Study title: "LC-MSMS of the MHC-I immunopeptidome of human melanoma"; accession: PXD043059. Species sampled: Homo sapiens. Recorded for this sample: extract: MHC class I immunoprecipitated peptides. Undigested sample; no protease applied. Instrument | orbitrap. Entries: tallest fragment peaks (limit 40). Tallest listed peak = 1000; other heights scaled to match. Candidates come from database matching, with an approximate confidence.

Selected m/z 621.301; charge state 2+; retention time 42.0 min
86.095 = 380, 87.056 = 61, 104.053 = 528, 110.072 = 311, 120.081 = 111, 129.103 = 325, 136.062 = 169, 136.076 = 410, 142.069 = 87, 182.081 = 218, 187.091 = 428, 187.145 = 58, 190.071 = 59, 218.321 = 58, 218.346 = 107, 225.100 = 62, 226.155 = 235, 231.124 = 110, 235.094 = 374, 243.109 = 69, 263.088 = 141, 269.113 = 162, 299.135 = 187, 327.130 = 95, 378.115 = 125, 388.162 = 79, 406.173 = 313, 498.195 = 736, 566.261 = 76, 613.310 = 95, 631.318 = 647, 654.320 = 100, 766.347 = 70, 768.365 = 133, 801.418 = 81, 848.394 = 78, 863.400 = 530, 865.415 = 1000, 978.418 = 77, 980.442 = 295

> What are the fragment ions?
182.081 is y1 +Y, 269.113 is y2 +S, 406.173 is y3 +H, 631.318 is y5 +PK, 801.418 is y7 +GL, 327.130 is b4, 498.195 is b6 +NG, 388.162 is y3-H2O, 613.310 is y5-H2O, 299.135 is a4, 243.109 is int. GAN, 86.095 is immonium L/I, 87.056 is immonium N, 110.072 is immonium H, 136.076 is immonium Y

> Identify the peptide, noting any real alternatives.
[Gln->pyro-Glu]-QSGANGLPKHSY, 0.99
Probably co-isolated: MMDPNSTQRY (2+, m/z 621.77): 263.088 is b2, 378.115 is b3, 654.320 is y5, 768.365 is y6, 865.415 is y7, 980.442 is y8